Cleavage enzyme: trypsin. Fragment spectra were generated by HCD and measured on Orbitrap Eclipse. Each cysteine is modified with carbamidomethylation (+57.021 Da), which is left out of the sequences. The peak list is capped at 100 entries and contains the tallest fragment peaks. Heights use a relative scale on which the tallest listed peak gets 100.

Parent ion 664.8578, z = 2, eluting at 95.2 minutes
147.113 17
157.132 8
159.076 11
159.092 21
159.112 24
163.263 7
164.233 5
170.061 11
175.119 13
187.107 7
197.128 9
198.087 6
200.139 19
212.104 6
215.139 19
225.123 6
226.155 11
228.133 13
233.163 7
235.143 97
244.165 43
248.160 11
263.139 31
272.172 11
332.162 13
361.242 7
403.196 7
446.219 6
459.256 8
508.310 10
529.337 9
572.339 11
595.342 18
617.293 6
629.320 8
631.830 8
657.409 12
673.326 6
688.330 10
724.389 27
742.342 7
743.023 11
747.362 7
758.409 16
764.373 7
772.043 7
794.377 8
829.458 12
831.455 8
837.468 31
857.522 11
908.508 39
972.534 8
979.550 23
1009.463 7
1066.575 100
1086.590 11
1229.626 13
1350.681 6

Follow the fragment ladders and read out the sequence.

Taking the precursor at m/z 664.8578 with its charge of 2+, we get a neutral mass of 1327.701 Da.

y series, C-terminal residue first, counted from water plus a proton (19.018):
y1 147.113: +128.095 = K
y2 248.160: +101.047 = T
y3 361.242: +113.082 = L/I
y4 508.310: +147.068 = F
y5 595.342: +87.032 = S
y6 724.389: +129.047 = E
y7 837.468: +113.079 = L/I
y8 908.508: +71.040 = A
y9 979.550: +71.042 = A
y10 1066.575: +87.025 = S
y11 1229.626: +163.051 = Y
From the last y ion up to MH+: 99.08 = V

Result: VYSAALESFLTK, 1327.702 Da (calculated). These steps cannot tell L from I.

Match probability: 99%
Annotated peaks:
  147.113 y1
  159.076 int(SA)
  197.128 int(LT-H2O)
  215.139 int(LT)
  235.143 a2
  248.160 y2
  263.139 b2
  332.162 b3-H2O
  361.242 y3
  403.196 b4-H2O
  508.310 y4
  595.342 y5
  724.389 y6
  837.468 y7
  908.508 y8
  979.550 y9
  1066.575 y10
  1229.626 y11